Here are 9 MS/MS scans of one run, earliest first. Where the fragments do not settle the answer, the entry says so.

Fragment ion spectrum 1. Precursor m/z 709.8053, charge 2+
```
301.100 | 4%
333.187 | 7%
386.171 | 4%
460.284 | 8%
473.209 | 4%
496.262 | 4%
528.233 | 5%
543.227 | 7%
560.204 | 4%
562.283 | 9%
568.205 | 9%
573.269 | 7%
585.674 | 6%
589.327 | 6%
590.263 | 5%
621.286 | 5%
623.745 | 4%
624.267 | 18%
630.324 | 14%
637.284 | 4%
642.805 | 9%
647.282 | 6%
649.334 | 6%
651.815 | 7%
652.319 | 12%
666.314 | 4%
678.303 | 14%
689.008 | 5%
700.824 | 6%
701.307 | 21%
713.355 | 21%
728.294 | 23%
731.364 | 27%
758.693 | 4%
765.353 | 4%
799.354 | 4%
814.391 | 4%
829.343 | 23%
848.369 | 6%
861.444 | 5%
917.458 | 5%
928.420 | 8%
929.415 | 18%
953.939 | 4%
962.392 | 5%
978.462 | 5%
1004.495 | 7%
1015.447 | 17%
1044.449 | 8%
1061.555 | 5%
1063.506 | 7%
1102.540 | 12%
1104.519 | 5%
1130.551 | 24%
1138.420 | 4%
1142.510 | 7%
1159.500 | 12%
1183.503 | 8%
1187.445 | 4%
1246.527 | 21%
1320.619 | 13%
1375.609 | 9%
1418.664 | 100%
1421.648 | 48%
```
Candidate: TASGSSVTS(+79.97)LDGTR, 90%; else TASGSSVTSLDGT(+79.97)R, 5%
The fragments leave the site open.
Peak labels (top candidate): {"y7-H3PO4": 731.364, "y7": 829.343, "y6": 728.294, "p-NH3 2+": 701.307, "y12": 1246.527, "y9": 1015.447, "y6-H3PO4": 630.324, "y11": 1159.500, "y8": 928.420, "y3": 333.187, "y10-NH3 2+": 543.227, "y10-H3PO4": 1004.495, "y9-H3PO4": 917.458, "b5-H2O": 386.171}

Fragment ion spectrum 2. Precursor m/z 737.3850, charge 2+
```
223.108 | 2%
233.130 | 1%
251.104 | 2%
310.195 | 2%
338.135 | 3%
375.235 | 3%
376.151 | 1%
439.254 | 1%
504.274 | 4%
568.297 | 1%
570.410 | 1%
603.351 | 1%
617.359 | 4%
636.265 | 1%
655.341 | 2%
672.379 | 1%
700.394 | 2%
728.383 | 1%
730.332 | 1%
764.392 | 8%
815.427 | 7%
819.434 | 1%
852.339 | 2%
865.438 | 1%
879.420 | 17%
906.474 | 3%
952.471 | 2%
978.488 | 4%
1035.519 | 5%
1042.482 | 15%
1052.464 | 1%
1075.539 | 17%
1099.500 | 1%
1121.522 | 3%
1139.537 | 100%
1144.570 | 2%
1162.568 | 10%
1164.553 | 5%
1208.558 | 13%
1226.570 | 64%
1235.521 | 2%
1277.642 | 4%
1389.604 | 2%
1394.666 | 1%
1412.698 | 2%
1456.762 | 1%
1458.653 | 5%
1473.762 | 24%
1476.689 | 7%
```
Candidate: PVLEESFQQLQR, 90%
Peak labels: {"p": 1473.762, "y9": 1164.553, "y8": 1035.519, "y10": 1277.642, "y7": 906.474, "b6": 655.341, "b5": 568.297, "p-H2O 2+": 728.383, "y6": 819.434, "b4": 439.254, "y5": 672.379}

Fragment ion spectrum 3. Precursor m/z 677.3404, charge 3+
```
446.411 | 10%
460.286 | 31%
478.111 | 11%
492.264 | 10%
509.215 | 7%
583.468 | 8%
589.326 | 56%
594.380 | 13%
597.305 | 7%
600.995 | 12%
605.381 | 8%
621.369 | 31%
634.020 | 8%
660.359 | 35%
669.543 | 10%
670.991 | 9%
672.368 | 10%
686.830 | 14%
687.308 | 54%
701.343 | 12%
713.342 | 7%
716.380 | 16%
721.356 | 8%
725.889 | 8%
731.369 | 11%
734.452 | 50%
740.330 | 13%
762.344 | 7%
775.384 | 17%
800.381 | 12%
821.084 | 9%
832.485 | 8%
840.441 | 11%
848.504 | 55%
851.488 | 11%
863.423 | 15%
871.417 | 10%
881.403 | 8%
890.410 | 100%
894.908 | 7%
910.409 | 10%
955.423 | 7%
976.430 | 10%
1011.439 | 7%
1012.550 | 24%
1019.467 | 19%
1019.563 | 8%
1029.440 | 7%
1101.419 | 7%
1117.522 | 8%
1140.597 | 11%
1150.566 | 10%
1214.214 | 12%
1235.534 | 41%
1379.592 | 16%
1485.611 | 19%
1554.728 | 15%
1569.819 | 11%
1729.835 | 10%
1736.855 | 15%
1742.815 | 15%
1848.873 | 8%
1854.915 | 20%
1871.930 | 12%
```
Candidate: SAIVHLINYQ(+0.98)DDAELATR, 90%; else SAIVHLIN(+0.98)YQDDAELATR, 5%
The fragments leave the site open.
Peak labels (top candidate): {"y8": 890.410, "y5": 589.326, "b8": 848.504, "b7": 734.452, "y6": 660.359, "y4": 460.286, "b6": 621.369, "y16-NH3": 1854.915, "y9": 1019.467, "y7": 775.384, "b16-H2O": 1736.855, "y16": 1871.930, "b10": 1140.597, "y15-NH3 2+": 871.417, "b13 2+": 721.356}

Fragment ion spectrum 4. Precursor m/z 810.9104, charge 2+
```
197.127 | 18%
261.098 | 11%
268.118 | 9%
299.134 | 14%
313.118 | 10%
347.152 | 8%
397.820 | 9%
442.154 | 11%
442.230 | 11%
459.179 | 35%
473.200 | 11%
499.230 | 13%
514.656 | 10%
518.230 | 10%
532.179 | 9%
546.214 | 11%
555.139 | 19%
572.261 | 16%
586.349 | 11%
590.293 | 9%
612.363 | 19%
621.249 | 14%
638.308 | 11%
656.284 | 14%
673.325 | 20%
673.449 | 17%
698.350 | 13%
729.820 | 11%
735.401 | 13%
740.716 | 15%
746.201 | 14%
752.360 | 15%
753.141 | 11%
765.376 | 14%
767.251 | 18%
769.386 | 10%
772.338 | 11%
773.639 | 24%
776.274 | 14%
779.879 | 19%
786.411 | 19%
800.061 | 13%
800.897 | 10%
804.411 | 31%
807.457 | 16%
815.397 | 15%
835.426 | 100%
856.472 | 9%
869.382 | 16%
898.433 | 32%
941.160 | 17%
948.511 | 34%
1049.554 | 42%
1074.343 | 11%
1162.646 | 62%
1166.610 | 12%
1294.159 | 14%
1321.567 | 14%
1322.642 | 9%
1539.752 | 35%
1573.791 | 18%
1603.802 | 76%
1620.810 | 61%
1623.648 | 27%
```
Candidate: QSNEITIPVTFESR, 70%
Peak labels: {"y7": 835.426, "y10": 1162.646, "p": 1620.810, "y9": 1049.554, "b4": 459.179, "y8": 948.511, "b6": 673.325, "b7": 786.411, "b5": 572.261, "b6-NH3": 656.284, "b4-NH3": 442.154, "b3-NH3": 313.118, "b7-NH3": 769.386}

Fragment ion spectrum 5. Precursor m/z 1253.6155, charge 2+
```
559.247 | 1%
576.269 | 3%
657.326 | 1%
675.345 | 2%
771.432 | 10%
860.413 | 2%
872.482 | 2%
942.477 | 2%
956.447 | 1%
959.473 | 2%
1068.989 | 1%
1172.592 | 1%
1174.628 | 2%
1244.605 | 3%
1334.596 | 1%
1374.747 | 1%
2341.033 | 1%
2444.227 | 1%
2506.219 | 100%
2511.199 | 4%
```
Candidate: FSNQVVGQVNVEM(+15.99)DATPGIDLTR, 90%
Peak labels: {"p": 2506.219, "y7": 771.432, "p-H2O 2+": 1244.605, "b5": 576.269, "b9-NH3": 942.477, "b6": 675.345, "b9": 959.473, "b8": 860.413, "y8": 872.482, "b5-NH3": 559.247, "b11": 1172.592, "y12": 1334.596, "b6-H2O": 657.326}

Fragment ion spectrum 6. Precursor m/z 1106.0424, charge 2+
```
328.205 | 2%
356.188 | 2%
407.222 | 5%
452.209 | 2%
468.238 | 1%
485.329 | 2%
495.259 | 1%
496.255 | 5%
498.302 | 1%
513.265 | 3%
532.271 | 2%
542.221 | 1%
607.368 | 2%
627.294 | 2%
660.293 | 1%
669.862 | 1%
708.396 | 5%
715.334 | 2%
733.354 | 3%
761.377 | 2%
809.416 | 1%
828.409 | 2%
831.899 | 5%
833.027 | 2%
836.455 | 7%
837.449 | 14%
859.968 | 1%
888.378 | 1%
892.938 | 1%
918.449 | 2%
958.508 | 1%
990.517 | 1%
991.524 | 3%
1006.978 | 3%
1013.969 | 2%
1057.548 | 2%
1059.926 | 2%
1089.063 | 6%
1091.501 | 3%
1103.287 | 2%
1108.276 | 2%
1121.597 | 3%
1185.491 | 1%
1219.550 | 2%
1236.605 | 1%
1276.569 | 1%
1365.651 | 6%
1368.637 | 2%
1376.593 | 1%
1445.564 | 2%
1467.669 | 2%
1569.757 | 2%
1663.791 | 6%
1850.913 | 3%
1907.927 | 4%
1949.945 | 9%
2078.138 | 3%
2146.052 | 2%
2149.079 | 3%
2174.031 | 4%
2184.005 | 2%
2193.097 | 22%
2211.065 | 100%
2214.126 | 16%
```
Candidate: LSAASTW(+15.99)LEDEGVGATTVM(+15.99)LK, 40%
Peak labels: {"y8": 836.455, "y15-NH3": 1663.791, "y13": 1365.651, "y15-H2O 2+": 831.899, "y6": 708.396, "b7": 733.354, "y11": 1121.597, "b6-H2O": 513.265, "b7-H2O": 715.334, "b11": 1219.550, "b12": 1276.569, "y12": 1236.605}

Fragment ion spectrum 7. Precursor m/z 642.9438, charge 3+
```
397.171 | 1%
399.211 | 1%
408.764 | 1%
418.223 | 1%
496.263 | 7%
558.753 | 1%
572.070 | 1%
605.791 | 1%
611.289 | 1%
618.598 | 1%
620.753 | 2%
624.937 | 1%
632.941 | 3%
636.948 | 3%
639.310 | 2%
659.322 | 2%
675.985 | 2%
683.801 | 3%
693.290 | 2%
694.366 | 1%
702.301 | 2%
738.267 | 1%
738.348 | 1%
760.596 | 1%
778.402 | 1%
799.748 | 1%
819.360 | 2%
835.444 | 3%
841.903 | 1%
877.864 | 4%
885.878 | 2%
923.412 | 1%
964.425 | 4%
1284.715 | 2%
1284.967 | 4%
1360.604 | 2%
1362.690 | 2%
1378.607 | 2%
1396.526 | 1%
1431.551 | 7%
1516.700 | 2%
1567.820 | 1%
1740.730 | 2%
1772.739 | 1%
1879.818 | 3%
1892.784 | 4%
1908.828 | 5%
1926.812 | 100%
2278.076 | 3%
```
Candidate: GPSWDPFRDWYPHSR with an aluminium ion in place of three protons (+23.958 Da); the site is not settled, 40%
Peak labels: {"p": 1926.812, "y4": 496.263, "b11": 1431.551, "y13-H2O 2+": 877.864, "p-H2O 3+": 636.948, "y10-H2O 2+": 683.801, "y5": 659.322, "y13": 1772.739, "y3": 399.211}

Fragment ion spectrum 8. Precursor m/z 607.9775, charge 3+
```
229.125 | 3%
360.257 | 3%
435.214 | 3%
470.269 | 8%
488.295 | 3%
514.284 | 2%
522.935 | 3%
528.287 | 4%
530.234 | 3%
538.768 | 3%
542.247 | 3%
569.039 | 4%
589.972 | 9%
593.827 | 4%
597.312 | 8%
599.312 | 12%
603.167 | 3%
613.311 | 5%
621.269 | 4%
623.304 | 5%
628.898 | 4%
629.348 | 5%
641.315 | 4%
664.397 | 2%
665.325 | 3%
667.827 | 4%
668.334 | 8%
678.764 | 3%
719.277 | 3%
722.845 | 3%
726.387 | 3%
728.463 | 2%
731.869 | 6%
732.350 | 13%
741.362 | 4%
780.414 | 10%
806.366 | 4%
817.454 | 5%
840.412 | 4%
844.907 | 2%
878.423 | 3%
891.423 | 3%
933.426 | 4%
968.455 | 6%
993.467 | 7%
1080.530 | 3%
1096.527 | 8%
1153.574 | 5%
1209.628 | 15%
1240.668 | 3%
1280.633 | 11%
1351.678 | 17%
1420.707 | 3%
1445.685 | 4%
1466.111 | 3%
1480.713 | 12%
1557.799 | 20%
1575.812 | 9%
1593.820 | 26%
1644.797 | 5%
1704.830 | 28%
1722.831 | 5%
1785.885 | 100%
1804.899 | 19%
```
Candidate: VELEAALQQAKEELAR with an aluminium ion in place of three protons (+23.958 Da) (unlocalised), 90%
Peak labels: {"y15-H2O": 1704.830, "y14": 1593.820, "y12": 1351.678, "y10": 1209.628, "b13 2+": 732.350, "y13": 1480.713, "y11": 1280.633, "y14-H2O": 1575.812, "y9": 1096.527, "y8": 968.455, "y13-H2O 2+": 731.869, "b6": 613.311, "y15": 1722.831, "y12-NH3 2+": 667.827, "b13-H2O": 1445.685, "y7": 840.412, "y2-NH3": 229.125, "b7": 726.387}

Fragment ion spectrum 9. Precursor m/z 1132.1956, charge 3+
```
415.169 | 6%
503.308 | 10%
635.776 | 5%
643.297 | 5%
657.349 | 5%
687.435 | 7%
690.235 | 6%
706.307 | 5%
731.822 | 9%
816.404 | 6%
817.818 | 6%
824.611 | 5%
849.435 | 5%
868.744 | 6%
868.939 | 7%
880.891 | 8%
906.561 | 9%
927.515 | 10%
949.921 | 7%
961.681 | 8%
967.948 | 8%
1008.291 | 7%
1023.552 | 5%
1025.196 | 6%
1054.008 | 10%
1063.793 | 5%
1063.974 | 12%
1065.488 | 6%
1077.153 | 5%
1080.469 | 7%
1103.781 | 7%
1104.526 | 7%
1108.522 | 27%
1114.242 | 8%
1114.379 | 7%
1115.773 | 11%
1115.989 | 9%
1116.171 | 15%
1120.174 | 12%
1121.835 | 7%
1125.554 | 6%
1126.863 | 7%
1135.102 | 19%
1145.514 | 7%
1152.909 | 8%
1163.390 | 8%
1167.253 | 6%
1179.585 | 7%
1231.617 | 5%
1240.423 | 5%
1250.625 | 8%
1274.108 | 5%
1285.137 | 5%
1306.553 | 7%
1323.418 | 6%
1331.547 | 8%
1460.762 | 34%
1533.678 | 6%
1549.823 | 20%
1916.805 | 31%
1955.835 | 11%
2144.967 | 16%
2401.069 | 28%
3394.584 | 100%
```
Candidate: NLTIRSSSFS(+79.97)DTLEESSPIAAIFDTENLEK, 10%; else NLTIRSSS(+79.97)FSDTLEESSPIAAIFDTENLEK, 10%; else NLTIRSS(+79.97)SFSDTLEESSPIAAIFDTENLEK, 10%; else NLTIRS(+79.97)SSFSDTLEESSPIAAIFDTENLEK, 10%
The fragments leave the site open.
Peak labels (top candidate): {"p": 3394.584, "y13": 1460.762, "b17-H2O": 1916.805, "b20 2+": 1108.522, "b19": 2144.967, "b19-H2O 2+": 1063.974, "y19 2+": 1054.008, "y11": 1250.625, "b15 2+": 880.891, "y10": 1179.585, "b11-H2O 2+": 635.776, "b23 2+": 1274.108}

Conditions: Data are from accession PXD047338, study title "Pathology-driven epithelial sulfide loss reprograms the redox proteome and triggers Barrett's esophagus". Organism of origin: Homo sapiens. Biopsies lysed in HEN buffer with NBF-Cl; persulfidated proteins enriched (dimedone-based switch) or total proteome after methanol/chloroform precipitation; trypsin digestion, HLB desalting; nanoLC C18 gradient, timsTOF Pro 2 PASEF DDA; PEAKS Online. The protein sample was treated with trypsin for digestion. Data were collected on timsTOF Pro 2.